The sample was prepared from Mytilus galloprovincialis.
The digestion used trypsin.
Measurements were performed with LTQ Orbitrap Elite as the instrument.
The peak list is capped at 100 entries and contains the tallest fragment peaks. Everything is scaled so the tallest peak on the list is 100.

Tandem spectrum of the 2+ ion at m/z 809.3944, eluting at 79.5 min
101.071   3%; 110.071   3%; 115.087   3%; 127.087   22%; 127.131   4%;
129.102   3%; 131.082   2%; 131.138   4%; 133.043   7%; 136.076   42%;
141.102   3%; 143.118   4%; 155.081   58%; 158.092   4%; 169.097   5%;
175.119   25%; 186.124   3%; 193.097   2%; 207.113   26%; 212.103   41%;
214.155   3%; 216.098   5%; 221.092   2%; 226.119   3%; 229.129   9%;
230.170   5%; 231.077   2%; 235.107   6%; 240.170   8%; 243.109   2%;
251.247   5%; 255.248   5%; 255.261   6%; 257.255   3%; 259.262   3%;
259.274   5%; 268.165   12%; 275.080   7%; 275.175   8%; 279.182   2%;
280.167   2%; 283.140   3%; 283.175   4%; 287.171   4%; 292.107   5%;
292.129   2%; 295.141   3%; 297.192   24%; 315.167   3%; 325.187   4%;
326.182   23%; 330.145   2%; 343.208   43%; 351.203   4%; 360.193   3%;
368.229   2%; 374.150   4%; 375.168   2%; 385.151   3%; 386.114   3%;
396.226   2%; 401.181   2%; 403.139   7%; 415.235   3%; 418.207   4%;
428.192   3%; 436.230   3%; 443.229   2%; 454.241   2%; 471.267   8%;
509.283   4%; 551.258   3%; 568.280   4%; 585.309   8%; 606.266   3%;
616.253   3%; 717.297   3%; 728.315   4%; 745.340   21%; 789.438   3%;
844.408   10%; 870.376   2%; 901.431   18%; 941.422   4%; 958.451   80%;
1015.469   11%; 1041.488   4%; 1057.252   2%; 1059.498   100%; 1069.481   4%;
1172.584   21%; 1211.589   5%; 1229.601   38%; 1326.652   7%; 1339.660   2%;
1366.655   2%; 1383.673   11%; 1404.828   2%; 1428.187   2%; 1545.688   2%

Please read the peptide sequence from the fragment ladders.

Precursor: m/z 809.3944; charge: 2+; neutral mass: 1616.774 Da.

y-ion series, C-terminus onward, starting at 19.018 (water plus a proton):
y1 175.119: +156.101 = R
y3 343.208: +168.089 = a gap consistent with A + P
y4 471.267: +128.059 = Q
y5 585.309: +114.042 = N
y6 745.340: +160.031 = C(+57.02)
y7 844.408: +99.068 = V
y8 901.431: +57.023 = G
y9 958.451: +57.020 = G
y10 1059.498: +101.047 = T
y11 1172.584: +113.086 = L/I
y12 1229.601: +57.017 = G
y13 1326.652: +97.051 = P
y14 1383.673: +57.021 = G
Intact peptide (MH+) less the final y ion: 234.11 = a gap consistent with A + Y, or F + S, or H + P

b ladder as read from the N-terminus, with a proton (1.007) as the base:
b2 235.107: +234.100 = a gap consistent with A + Y, or F + S, or H + P
b3 292.129: +57.022 = G

What the steps support is (234.100 Da)GPGLTGGVC(+57.02)NQ(168.089 Da)R; they leave the rest open. I and L are not distinguished.

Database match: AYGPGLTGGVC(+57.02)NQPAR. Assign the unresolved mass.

Gap 234.100 -> AY (234.100)
Gap 168.089 -> PA (168.090)
Peptide mass: 1616.773 Da (calculated).

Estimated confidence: 99%
Ion assignments: 101.071 [imm. Q]; 127.087 [internal GP-CO]; 133.043 [imm. C(cam)]; 136.076 [imm. Y]; 141.102 [internal PA-CO]; 155.081 [internal GP]; 158.092 [y1-NH3]; 169.097 [internal PA]; 175.119 [y1]; 193.097 [internal YG-CO]; 207.113 [a2]; 212.103 [internal GPG]; 216.098 [internal TGG]; 221.092 [internal YG]; 226.119 [internal QP]; 229.129 [y2-NH3]; 235.107 [b2]; 243.109 [internal NQ]; 268.165 [internal PGL]; 275.080 [internal C(+57.02)N]; 292.129 [b3]; 315.167 [internal TGGV]; 325.187 [internal GPGL]; 326.182 [y3-NH3]; 343.208 [y3]; 374.150 [internal VC(+57.02)N]; 375.168 [internal YGPG]; 403.139 [internal C(+57.02)NQ]; 428.192 [b5-H2O]; 454.241 [y4-NH3]; 471.267 [y4]; 568.280 [y5-NH3]; 585.309 [y5]; 728.315 [y6-NH3]; 745.340 [y6]; 844.408 [y7]; 901.431 [y8]; 941.422 [y9-NH3]; 958.451 [y9]; 1015.469 [b11-H2O]; 1041.488 [y10-H2O]; 1059.498 [y10]; 1172.584 [y11]; 1211.589 [y12-H2O]; 1229.601 [y12]; 1326.652 [y13]; 1366.655 [y14-NH3]; 1383.673 [y14]